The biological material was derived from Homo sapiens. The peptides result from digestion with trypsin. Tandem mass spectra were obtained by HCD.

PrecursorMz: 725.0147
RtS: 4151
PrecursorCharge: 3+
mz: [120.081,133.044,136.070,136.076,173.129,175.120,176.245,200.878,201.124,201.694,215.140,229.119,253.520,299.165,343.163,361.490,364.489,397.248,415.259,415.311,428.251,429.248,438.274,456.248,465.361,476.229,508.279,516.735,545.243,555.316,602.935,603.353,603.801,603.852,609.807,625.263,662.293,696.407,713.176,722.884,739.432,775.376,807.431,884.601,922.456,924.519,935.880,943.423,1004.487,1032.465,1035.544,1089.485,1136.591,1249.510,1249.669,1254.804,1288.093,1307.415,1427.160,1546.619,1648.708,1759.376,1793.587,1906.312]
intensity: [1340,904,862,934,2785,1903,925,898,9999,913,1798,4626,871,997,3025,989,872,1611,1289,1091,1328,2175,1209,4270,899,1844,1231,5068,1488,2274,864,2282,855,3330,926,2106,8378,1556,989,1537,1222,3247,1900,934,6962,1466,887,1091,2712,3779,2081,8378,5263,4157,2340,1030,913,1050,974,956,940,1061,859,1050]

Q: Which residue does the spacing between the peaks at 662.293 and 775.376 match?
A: They sit 113.083 apart, and that matches leucine or isoleucine (L/I) (residue mass 113.084).

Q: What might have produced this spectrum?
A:
#1 DLGGIVLANAC[Carbamidomethyl]GPC[Carbamidomethyl]IGQ[Deamidated]WDR (99%)

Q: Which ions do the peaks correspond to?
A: 201.124 a2 | 662.293 y5 | 1089.485 y9 | 516.735 y8++ | 229.119 b2 | 456.248 b5 | 1249.510 y10 | 1032.465 y8 | 775.376 y6 | 343.163 b4 | 555.316 b6 | 625.263 y10++ | 175.120 y1 | 476.229 y3 | 545.243 y9++ | 924.519 b10 | 428.251 a5 | 739.432 b8 | 133.044 immonium C(cam)

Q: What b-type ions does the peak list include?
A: b2, b4, b5, b6, b8 and b10.

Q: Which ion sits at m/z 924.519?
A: m/z 924.519 is labelled b10, which refers to the first 10 residues (DLGGIVLANA), charge 1+.

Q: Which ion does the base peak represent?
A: m/z 201.124 is due to a2, that is, the first 2 residues (DL), charge 1+, minus CO.

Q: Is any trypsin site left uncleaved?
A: Count: 0.